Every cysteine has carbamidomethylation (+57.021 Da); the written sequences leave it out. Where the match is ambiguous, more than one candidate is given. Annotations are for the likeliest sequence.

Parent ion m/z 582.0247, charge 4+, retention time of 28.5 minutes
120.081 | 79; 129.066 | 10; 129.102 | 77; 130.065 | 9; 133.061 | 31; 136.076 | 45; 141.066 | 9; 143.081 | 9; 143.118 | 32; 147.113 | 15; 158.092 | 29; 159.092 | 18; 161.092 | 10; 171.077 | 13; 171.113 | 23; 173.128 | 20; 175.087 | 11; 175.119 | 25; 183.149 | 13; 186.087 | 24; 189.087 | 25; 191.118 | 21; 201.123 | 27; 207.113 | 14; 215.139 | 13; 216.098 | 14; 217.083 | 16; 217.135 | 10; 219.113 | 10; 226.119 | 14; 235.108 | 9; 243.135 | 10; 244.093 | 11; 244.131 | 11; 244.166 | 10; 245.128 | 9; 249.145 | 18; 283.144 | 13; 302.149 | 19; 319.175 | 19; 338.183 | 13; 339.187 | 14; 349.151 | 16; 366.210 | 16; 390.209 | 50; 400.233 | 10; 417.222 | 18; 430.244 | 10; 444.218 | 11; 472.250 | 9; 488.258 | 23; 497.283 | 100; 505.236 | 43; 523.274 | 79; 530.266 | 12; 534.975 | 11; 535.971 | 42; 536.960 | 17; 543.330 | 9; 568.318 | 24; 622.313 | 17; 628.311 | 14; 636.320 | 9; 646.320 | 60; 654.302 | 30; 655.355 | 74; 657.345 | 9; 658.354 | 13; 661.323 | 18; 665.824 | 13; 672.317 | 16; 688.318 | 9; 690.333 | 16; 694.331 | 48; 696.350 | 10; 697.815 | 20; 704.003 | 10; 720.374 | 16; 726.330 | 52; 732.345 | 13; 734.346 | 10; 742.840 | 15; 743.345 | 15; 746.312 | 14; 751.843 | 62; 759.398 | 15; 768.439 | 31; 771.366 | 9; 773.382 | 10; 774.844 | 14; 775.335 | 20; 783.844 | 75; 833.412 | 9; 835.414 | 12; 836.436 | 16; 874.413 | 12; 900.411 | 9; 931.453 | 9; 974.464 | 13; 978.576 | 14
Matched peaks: y1 +R (175.119), y3 +SG (319.175), y4 +A (390.209), y5 +D (505.236), y7 +GV (661.323), y10^2 +LRD (523.274), y12^2 +M(ox)D (654.302), y13^2 +S (697.815), y14^2 +G (726.330), y15^2 +N(deam) (783.844), b2 +TD (217.083), b6 (646.320), b7 +I (759.398), b9 +N(deam)G (931.453), y1-NH3 (158.092), y3-NH3 (302.149), y13-CH4SO^2 (665.824), y14-CH4SO^2 (694.331), y15-CH4SO^2 (751.843), y15-H2O^2 (774.844), y15-NH3^2 (775.335), b6-H2O (628.311), b13-H2O^2 (688.318), a2 (189.087), internal-ASG (216.098), internal-KPFG (430.244), imm F (120.081)
Top candidate: TDKPFGIN(deam)GSM(ox)DLRDGVDASGR
Match confidence: almost certain
Monoisotopic mass: 2324.0703 Da; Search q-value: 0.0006; Observed mass: 2324.070 Da; Residues the ladder does not order: T1-D2, K3-G6, M11-D12, L13-D15, G16-V17, S20-G21

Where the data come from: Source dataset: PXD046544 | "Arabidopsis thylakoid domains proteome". The specimen is from Arabidopsis thaliana. Sample conditions: strain: Col-0; genotype: wild type; material: thylakoid grana fraction. Enzymatic digestion was performed using trypsin. Setup: Q Exactive, HCD.